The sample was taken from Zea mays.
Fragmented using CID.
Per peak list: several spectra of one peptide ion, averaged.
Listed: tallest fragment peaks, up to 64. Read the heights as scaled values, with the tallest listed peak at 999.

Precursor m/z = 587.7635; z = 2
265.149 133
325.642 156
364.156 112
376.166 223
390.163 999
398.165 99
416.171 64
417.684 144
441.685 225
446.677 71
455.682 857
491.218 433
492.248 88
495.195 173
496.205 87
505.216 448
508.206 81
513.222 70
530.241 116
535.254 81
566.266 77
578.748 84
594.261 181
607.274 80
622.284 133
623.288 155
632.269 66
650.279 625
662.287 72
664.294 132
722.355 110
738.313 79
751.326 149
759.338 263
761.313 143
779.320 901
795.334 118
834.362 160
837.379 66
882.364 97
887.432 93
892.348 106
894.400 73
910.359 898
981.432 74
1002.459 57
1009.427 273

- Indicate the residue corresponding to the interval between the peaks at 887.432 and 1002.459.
  The interval measures 115.027 and matches aspartate (D), residue mass 115.027.

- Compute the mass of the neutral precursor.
  Result 1173.512 Da; calc: (m/z − 1.00728) × 2.

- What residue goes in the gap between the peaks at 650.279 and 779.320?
  The two peaks differ by 129.041; this matches glutamate (E), residue mass 129.043.

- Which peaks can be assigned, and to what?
  265.15 y2, 325.64 b6 2+, 364.16 int(PHE), 390.16 b7 2+, 398.17 b4-H2O, 416.17 b4, 446.68 b8-H2O 2+, 455.68 b8 2+, 492.25 int(KPHE), 495.20 int(PHEM), 496.21 int(PHEM) isotope, 505.22 b9 2+, 513.22 b5, 530.24 y9 2+, 578.75 prec-H2O 2+, 594.26 int(PHEMV), 622.28 a6, 632.27 b6-H2O, 650.28 b6, 662.29 y5, 751.33 a7, 759.34 y6, 761.31 b7-H2O, 779.32 b7, 882.36 a8, 887.43 y7, 892.35 b8-H2O, 910.36 b8, 981.43 a9, 1002.46 y8, 1009.43 b9

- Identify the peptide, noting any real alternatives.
  DGDKPHEMVF
Confidence: 0.99